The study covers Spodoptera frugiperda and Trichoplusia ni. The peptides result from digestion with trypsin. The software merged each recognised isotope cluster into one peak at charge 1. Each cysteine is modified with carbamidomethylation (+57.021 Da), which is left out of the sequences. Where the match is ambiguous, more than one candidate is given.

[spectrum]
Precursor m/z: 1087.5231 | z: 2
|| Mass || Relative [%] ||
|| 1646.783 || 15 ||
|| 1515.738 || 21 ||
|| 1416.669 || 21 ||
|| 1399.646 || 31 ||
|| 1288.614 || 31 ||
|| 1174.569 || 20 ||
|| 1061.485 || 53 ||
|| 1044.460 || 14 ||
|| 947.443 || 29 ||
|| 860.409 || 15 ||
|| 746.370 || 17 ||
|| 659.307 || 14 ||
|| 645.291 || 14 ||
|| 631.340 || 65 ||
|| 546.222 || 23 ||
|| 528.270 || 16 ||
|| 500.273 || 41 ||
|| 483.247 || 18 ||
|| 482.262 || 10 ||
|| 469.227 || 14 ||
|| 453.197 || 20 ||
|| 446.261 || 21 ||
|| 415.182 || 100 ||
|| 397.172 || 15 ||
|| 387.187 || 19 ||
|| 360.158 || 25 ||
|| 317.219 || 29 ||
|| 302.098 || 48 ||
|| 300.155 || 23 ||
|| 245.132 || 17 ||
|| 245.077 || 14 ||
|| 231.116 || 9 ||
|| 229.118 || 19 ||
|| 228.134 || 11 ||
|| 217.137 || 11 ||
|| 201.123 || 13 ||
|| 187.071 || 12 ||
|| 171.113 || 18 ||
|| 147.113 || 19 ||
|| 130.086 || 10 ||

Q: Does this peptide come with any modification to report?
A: None.

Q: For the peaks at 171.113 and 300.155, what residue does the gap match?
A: Difference 129.042, in line with glutamate (E) (residue mass 129.043).

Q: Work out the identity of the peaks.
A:
415.182,b4
631.340,y6
1061.485,y10
302.098,int(GED)
500.273,a5
1288.614,y12
1399.646,y13-NH3
947.443,y9
317.219,y3
360.158,int(DIM)
300.155,b3
446.261,y4
1515.738,y14
1416.669,y13
1174.569,y11
387.187,a4
229.118,int(DI)
147.113,y1
171.113,b2
245.132,int(IM)
746.370,y7
528.270,b5
1646.783,y15
860.409,y8
397.172,b4-H2O
245.077,int(ED)
1044.460,y10-NH3
659.307,b6
201.123,int(DI-CO)
187.071,int(GE)
228.134,int(VQ)
217.137,int(IM-CO)
130.086,y1-NH3
231.116,int(MV)

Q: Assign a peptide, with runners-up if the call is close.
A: LGEDIMVQNINSNDGQEGIK
ID confidence: near certain
Alternatives: none in contention

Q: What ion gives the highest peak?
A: At m/z 415.182 the ion is b4, which denotes the first 4 residues (LGED), charge 1+.